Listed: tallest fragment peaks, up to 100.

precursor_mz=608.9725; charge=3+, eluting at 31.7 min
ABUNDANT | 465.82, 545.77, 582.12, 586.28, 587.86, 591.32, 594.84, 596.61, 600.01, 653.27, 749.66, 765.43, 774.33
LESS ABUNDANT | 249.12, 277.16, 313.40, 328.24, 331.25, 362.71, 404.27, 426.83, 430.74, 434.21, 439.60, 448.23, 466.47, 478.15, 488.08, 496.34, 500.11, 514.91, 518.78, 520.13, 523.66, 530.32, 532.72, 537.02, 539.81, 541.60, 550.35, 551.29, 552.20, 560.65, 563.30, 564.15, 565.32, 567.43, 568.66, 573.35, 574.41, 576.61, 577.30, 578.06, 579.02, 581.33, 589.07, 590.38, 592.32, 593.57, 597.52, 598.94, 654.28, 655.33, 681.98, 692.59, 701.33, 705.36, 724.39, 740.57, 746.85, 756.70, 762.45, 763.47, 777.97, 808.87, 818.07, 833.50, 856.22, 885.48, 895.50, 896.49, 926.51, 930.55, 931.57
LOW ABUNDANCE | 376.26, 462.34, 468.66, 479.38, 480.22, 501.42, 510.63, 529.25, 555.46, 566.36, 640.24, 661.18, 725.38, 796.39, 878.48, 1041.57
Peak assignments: 434.21 (y4), 705.36 (y7), 762.45 (y8), 833.50 (y9), 930.55 (y10), 465.82 (y10 2+), 501.42 (y11 2+), 593.57 (y13 2+), 749.66 (y16 2+), 818.07 (y17 2+), 545.77 (y17 3+), 328.24 (b2), 640.24 (b5), 895.50 (b8), 532.72 (b10 2+), 878.48 (b8-NH3), 763.47 (y8 iso1), 896.49 (b8 iso1), 931.57 (y10 iso1)
Interpretation: [+43.0058]-M[+15.9949]HPSKPSAPAGISAESAK
Estimated confidence: 0.85
Other contenders: other - 0.15
PTMs: carbamylation on the N-terminus and oxidation on M1
Calculated mass: 1823.8836 Da
Error: +6.6 ppm
Bond coverage: 9 of 17
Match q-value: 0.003

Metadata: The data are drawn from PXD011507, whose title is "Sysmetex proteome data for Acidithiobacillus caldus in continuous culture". Source organism: Acidithiobacillus caldus. The sample: strain: DSM 8584; genome: GCF_000175575.2; setting: axenic continuous culture, 38 °C; medium: Mackintosh basal salt medium with 5 mM potassium tetrathionate, pH 2.0. For digestion, trypsin was used. Precursors were fragmented using CID; instrument: LTQ Orbitrap Elite. Fragment tolerance: 0.5 m/z.